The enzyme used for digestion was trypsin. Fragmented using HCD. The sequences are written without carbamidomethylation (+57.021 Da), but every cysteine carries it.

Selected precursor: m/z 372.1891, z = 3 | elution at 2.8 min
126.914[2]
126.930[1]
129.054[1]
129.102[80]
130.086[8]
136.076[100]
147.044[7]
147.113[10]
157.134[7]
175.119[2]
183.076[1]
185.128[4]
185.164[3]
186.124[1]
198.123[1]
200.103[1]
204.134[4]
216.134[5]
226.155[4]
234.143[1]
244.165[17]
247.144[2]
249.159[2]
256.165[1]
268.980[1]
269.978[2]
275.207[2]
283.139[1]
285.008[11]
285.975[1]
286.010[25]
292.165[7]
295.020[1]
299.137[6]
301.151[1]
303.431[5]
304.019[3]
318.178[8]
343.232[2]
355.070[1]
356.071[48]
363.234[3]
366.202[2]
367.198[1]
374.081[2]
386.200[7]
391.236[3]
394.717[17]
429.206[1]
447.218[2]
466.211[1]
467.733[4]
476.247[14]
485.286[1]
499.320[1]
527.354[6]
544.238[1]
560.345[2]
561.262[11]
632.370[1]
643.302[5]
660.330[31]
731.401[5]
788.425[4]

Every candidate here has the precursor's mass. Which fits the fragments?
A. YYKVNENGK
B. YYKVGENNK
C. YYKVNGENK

Candidate A.

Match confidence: 99%
Annotation: [(129.10, "y1-H2O"), (130.09, "y1-NH3"), (136.08, "immonium Y"), (147.11, "y1"), (186.12, "y2-H2O"), (204.13, "y2"), (292.17, "internal-YK"), (299.14, "a2"), (301.15, "y3-NH3"), (318.18, "y3"), (386.20, "y7-NH3++"), (391.24, "internal-YKV"), (394.72, "y7++"), (429.21, "y4-H2O"), (447.22, "y4"), (467.73, "y8-NH3++"), (476.25, "y8++"), (544.24, "y5-NH3"), (561.26, "y5"), (643.30, "y6-NH3"), (660.33, "y6"), (788.43, "y7")]